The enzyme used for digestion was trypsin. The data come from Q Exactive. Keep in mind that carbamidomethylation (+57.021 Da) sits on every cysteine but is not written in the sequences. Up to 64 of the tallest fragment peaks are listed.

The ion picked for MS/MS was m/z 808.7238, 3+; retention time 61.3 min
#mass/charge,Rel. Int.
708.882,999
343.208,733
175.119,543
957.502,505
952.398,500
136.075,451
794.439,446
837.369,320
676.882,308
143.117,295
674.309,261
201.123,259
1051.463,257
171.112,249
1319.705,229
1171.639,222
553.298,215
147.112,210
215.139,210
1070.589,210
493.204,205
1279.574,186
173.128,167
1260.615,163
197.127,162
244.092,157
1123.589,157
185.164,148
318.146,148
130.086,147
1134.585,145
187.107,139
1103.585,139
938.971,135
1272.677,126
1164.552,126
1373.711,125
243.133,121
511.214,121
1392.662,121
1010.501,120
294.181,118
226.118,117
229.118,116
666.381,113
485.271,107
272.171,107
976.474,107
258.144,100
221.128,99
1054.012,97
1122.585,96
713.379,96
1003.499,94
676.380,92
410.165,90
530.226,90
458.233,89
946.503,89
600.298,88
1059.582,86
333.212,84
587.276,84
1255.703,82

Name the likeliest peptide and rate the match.
AVM[Oxidation]TELGGEKIDIVDYSEDPAR - 0.99

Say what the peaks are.
136.075  imm. Y
143.117  a2+
171.112  b2+
175.119  y1+
244.092  internal-GGE
318.146  b3+
343.208  y3+
458.233  y4+
530.226  b5-H2O+
587.276  y5+
674.309  y6+
837.369  y7+
938.971  y17++
952.398  y8+
1051.463  y9+
1054.012  y19++
1164.552  y10+
1260.615  b12+
1279.574  y11+
1373.711  b13+
1392.662  y12+

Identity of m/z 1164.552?
The peak at m/z 1164.552 belongs to y10+, i.e. the last 10 residues (IVDYSEDPAR), charge 1+.

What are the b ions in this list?
b2, b3, b12 and b13.

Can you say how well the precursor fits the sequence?
The m/z should be 808.7248 in theory, so the error is -1.3 ppm.

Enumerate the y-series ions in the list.
y1, y3, y4, y5, y6, y7, y8, y9, y10, y11, y12, y17 and y19.